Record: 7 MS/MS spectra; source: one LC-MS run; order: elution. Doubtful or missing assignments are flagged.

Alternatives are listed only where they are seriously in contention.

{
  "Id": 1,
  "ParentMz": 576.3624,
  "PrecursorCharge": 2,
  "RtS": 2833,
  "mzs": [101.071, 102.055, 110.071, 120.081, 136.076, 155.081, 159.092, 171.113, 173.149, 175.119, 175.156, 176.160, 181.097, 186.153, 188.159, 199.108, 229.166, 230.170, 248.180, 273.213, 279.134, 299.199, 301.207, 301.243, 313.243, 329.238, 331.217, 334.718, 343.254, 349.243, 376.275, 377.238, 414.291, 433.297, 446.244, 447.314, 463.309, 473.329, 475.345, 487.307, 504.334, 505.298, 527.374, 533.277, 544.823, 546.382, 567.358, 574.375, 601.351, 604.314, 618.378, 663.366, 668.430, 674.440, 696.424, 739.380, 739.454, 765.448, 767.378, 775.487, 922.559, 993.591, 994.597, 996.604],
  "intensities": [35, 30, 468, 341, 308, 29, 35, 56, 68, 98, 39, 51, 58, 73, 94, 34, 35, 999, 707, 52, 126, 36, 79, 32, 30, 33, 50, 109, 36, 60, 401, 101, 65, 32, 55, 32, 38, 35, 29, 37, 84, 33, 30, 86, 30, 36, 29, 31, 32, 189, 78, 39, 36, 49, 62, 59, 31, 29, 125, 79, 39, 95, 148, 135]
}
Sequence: (+229.16)-FTGAGLK(+229.16) (60%)
Assignments:
Imm-F 120.081
cleaved tag 230.170
a1 349.243
y1 376.275
b1 377.238
y3 546.382
prec-H2O^2 567.358
b5 663.366
y5 674.440
y6 775.487

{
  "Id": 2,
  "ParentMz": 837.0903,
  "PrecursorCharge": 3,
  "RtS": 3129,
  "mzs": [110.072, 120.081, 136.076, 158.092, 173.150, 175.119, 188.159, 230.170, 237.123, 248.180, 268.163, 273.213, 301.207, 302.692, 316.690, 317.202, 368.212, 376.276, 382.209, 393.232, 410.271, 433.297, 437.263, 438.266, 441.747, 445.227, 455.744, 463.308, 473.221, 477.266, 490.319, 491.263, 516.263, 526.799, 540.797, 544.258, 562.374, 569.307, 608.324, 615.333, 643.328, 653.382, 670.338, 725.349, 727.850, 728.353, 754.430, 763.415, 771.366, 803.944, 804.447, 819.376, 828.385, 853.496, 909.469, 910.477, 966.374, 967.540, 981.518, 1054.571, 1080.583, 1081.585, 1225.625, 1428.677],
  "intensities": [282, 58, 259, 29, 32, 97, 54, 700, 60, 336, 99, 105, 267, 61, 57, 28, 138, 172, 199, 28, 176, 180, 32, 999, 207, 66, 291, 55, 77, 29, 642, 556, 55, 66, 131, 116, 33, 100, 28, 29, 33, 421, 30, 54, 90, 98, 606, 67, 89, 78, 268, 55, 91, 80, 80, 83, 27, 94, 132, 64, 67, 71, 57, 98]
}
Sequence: (+229.16)-AHPPMFAVGSDDSNVTYGGK(+229.16) isolated at M+1 (99%)
Share of listed intensity explained: 79%
Organism: Oreochromis niloticus
Assignments:
Imm-H 110.072
Imm-F 120.081
Imm-Y 136.076
cleaved tag 230.170
b3^2 268.163
a1 273.213
b1 301.207
b4^2 316.690
y1 376.276
b5^2 382.209
a2 410.271
y2 433.297
b2 438.266
b6^2 455.744
internal PPMF 473.221
y3 490.319
b7^2 491.263
b8^2 540.797
internal PPMFA 544.258
b9^2 569.307
internal PPMFAV 643.328
y4 653.382
b11^2 670.338
b12^2 727.850
b12^2+i 728.353
y5 754.430
b5 763.415
b13^2 771.366
b14-H2O^2 819.376
b14^2 828.385
y6 853.496
b6 910.477
y7 967.540
b7 981.518
y8 1054.571
b8 1080.583
b8+i 1081.585
y12 1428.677

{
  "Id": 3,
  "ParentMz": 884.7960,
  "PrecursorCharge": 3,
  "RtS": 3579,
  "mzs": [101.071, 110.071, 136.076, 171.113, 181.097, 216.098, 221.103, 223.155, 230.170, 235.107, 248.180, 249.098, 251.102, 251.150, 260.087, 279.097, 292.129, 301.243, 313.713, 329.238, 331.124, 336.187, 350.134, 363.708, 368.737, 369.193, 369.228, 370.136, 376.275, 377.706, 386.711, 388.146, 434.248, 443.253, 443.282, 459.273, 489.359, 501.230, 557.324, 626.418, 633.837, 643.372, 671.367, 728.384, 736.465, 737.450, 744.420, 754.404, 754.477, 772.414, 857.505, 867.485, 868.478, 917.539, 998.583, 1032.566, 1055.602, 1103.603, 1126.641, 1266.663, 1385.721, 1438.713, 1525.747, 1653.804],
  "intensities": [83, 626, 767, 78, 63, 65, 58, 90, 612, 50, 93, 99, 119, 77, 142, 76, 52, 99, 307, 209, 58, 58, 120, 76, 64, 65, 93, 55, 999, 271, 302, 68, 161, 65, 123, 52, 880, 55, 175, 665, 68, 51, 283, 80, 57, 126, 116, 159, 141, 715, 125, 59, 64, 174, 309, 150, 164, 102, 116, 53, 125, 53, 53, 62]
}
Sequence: (+229.16)-VNNNTILGASGDYADYQHLK(+229.16) isolated at M+1 (99%)
Share of listed intensity explained: 85%
Organism: Oreochromis niloticus
Assignments:
Imm-Q 101.071
Imm-H 110.071
Imm-Y 136.076
internal LG 171.113
internal NT 216.098
internal HL-CO 223.155
cleaved tag 230.170
internal YA 235.107
internal DY-CO 251.102
internal HL 251.150
internal SGD 260.087
internal DY 279.097
internal YQ 292.129
a1 301.243
y3^2 313.713
b1 329.238
internal ASGD 331.124
internal DYA 350.134
y4-NH3^2 369.228
y1 376.275
b2 443.282
y5^2 459.273
y2 489.359
b3 557.324
y3 626.418
y8^2 633.837
a4 643.372
b4 671.367
y4-H2O 736.465
y4-NH3 737.450
a5 744.420
b5-H2O 754.404
y4 754.477
b5 772.414
b6-H2O 867.485
b6-NH3 868.478
y5 917.539
b7 998.583
y6 1032.566
b8 1055.602
y7 1103.603
b9 1126.641
y8 1266.663
b12 1385.721
y10 1438.713
y11 1525.747
y13 1653.804

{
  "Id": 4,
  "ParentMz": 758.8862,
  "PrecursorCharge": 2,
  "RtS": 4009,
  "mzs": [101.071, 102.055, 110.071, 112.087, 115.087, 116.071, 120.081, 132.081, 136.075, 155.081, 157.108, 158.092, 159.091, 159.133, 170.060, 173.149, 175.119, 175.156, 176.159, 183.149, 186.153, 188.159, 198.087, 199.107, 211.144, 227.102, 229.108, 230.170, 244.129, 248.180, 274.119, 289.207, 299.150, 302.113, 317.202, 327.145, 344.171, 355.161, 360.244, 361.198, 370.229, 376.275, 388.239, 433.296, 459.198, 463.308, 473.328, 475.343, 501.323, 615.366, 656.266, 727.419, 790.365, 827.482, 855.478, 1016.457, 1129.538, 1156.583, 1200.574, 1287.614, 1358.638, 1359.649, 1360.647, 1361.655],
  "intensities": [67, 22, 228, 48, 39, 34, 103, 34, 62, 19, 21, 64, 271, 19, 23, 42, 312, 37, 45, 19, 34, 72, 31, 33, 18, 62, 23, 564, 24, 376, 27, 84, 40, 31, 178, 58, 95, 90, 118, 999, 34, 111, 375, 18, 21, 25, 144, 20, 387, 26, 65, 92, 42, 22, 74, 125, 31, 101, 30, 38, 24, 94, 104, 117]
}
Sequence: (+229.16)-SALPEQWDWR (99%)
Share of listed intensity explained: 71%
Organism: Oreochromis niloticus
Cleavage: one end was not made by the enzyme
Assignments:
Imm-Q 101.071
Imm-E 102.055
Imm-R-NH3 112.087
y1-H2O 157.108
y1-NH3 158.092
Imm-W 159.091
y1 175.119
internal LP-CO 183.149
internal PE-CO 199.107
internal LP 211.144
internal PE 227.102
cleaved tag 230.170
internal WD-CO 274.119
a1 289.207
internal WD 302.113
b1 317.202
y2-NH3 344.171
internal PEQ 355.161
a2 360.244
y2 361.198
b2-H2O 370.229
b2 388.239
y3-NH3 459.198
a3 473.328
b3 501.323
internal PEQWD 656.266
b5 727.419
y5 790.365
a6 827.482
b6 855.478
y7 1016.457
y8 1129.538
b8 1156.583
y9 1200.574

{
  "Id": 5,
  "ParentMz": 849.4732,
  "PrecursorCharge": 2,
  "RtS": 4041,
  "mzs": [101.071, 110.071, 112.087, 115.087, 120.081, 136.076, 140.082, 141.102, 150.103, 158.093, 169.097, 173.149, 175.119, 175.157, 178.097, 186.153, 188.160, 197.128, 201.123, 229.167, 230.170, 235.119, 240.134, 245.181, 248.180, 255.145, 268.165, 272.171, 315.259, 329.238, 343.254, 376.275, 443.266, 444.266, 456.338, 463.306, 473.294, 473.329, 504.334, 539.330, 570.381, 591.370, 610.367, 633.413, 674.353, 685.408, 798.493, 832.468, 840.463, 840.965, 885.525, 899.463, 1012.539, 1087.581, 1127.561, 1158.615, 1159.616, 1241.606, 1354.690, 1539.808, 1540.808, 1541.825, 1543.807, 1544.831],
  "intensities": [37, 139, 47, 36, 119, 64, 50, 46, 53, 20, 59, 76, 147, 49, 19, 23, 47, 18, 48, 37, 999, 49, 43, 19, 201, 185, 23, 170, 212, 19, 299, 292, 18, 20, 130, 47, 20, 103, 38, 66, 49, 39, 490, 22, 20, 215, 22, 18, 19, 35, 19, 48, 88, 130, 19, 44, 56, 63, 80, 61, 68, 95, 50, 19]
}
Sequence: (+229.16)-ILNDLSSDAPAVPR isolated at M+1 (99%)
Share of listed intensity explained: 66%
Assignments:
Imm-R-NH3 112.087
internal AP-CO 141.102
y1-NH3 158.093
internal AP 169.097
y1 175.119
internal VP 197.128
internal LS 201.123
cleaved tag 230.170
internal APA 240.134
y2-NH3 255.145
internal PAV 268.165
y2 272.171
a1 315.259
b1 343.254
b2 456.338
y5 539.330
b3 570.381
y6 610.367
b4 685.408
b5 798.493
prec-NH3^2 840.463
prec-NH3^2+i 840.965
b6 885.525
y9 899.463
y10 1012.539
b8 1087.581
y11 1127.561
b9 1158.615
b9+i 1159.616
y12 1241.606
y13 1354.690

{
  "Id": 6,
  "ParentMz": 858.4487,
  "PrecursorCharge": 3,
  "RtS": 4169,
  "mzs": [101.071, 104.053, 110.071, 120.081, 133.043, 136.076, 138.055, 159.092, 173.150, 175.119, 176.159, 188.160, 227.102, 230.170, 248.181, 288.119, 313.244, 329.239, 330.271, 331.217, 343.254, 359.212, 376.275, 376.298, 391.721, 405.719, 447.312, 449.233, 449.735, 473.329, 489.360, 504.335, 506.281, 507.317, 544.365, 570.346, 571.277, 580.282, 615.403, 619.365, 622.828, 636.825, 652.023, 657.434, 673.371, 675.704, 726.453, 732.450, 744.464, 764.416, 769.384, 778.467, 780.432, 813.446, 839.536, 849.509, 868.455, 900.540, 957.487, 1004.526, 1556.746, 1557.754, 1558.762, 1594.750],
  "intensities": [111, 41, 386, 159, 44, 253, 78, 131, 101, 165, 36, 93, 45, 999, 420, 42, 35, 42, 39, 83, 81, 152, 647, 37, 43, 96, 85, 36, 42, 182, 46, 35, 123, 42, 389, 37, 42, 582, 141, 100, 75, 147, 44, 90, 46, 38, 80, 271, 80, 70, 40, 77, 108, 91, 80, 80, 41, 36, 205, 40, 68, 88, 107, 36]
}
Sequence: (+229.16)-VQTDHSFN(+0.98)LFSSEAYAPAK(+229.16) isolated at M+2 (90%)
Share of listed intensity explained: 53%
Assignments:
Imm-Q 101.071
Imm-H 110.071
Imm-F 120.081
Imm-Y 136.076
cleaved tag 230.170
internal SEA 288.119
b1 329.239
y1 376.275
b5^2 405.719
y2 447.312
b6^2 449.233
b6^2+i 449.735
y3 544.365
b8-H2O^2 571.277
b8^2 580.282
y4 615.403
b9^2 636.825
b4 673.371
y5 778.467
y6 849.509

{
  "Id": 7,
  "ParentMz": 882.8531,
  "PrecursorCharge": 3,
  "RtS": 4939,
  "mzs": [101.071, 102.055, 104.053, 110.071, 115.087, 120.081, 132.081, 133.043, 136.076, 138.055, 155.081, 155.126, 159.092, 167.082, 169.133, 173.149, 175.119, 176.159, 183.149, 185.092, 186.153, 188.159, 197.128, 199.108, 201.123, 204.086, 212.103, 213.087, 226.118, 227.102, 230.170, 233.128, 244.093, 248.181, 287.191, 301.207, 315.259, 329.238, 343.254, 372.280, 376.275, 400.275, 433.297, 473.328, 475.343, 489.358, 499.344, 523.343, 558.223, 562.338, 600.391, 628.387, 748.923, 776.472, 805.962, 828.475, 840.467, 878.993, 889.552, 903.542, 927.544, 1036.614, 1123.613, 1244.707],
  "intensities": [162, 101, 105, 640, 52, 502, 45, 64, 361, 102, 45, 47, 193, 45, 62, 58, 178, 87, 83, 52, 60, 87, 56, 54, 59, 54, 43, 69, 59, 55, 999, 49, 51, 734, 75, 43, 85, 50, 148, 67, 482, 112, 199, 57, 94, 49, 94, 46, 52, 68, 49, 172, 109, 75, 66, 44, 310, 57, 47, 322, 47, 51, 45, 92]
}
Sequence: (+229.16)-GIVEPDPSK(+229.16)DIFITLEGK(+229.16) isolated at M+1 (99%)
Share of listed intensity explained: 45%
Organism: Oreochromis niloticus
Assignments:
Imm-E 102.055
Imm-F 120.081
cleaved tag 230.170
b1 287.191
a2 372.280
y1 376.275
b2 400.275
y2 433.297
b3 499.344
y3 562.338
a4 600.391
b4 628.387
b10^2 748.923
y5 776.472
b6 840.467
b12^2 878.993
y6 889.552
y12^2 903.542
y7 1036.614

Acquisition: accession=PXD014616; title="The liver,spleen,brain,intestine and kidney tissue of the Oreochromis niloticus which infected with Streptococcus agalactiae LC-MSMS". The sample was prepared from Oreochromis niloticus niloticus. Experimental condition: fraction: 10. Digested with trypsin. The mass spectrometer used was Q Exactive, with HCD as the fragmentation method.